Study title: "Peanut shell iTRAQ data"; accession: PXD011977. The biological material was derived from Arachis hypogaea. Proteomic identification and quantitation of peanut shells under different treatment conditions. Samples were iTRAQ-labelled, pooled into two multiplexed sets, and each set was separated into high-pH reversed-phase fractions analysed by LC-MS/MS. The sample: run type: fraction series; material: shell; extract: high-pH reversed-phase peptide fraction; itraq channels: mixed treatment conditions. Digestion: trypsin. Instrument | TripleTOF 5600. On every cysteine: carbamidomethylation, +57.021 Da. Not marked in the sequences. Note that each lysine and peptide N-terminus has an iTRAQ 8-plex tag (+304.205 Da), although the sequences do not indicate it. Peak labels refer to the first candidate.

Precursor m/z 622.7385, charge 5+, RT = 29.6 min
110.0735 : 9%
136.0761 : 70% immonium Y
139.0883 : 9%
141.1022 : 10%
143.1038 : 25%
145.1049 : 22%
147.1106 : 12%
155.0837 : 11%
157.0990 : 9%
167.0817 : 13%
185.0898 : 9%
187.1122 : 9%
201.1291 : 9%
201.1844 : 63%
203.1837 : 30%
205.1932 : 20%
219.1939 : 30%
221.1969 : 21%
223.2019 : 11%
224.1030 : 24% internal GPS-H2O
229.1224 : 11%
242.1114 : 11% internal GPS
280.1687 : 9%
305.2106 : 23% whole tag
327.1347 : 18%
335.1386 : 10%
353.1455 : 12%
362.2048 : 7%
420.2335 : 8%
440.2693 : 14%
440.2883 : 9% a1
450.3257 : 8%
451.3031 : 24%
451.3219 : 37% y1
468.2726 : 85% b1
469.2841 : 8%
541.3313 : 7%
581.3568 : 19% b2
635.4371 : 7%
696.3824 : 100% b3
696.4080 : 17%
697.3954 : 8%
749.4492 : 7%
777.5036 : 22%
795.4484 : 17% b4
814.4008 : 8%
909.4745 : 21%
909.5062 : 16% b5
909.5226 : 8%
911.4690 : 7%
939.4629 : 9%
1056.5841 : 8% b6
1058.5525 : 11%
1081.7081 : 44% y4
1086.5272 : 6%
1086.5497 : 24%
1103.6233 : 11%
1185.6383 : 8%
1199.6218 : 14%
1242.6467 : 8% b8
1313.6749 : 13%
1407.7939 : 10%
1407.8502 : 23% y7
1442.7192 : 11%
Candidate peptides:
#1 YIDVNFEGPSLYPNDPTKK | 0.99
Formula: C122[13C]21H221N32[15N]3O41 | Monoisotopic mass: 3108.6900 Da | Intensity explained: 42% | Backbone bonds with an ion: 10 of 18 | Source protein: glutathione transferase (Ahy_B06g082149, A0A444YMV2) | Protein positions: 98-116 | Taxon: Arachis hypogaea | Order not fixed by the main ion series: E7-G8, P9-Y12, P13-D15, P16-K18